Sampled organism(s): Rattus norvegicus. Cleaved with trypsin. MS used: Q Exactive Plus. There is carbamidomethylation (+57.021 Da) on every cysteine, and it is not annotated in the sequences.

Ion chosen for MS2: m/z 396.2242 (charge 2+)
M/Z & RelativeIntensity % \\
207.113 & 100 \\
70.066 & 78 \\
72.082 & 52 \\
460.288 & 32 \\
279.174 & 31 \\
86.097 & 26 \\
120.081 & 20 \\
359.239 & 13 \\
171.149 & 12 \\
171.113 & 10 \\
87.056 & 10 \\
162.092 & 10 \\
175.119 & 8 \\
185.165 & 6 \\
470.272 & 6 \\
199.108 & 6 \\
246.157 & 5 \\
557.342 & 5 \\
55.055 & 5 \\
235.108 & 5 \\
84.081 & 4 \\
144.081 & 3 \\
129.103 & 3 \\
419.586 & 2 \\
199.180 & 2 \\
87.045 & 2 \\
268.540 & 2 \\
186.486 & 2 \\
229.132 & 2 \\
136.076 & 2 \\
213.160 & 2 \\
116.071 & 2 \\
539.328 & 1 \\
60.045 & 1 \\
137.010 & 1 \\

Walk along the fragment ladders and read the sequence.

Precursor (2+) at m/z 396.2242: neutral mass 790.434 Da.

y ions in order from the C-terminus, measured from water plus a proton (19.018):
y1 175.119: +156.101 = R
y2 246.157: +71.038 = A
y3 359.239: +113.082 = L/I
y4 460.288: +101.049 = T
y5 557.342: +97.054 = P
From the final y ion to the full peptide (MH+): 234.10 = perhaps A + Y, or F + S, or H + P (order unknown)

Reading, N- to C-terminus: (234.10 Da)PTLAR (unresolved stretches are given as masses). L = Leu or Ile.

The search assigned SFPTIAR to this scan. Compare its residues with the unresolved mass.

SF accounts for the 234.10 gap (calc. 234.100).
Calculated mass 790.434 Da; observed 790.434 Da.

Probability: 99%
Identified fragments:
a(1) 60.05
immonium P 70.07
immonium L/I 86.10
immonium F 120.08
int PT-CO 171.11
y(1) 175.12
int PT 199.11
a(2) 207.11
y(2)-NH3 229.13
b(2) 235.11
y(2) 246.16
y(5)²⁺ 279.17
y(3) 359.24
y(4) 460.29
y(5)-H2O 539.33
y(5) 557.34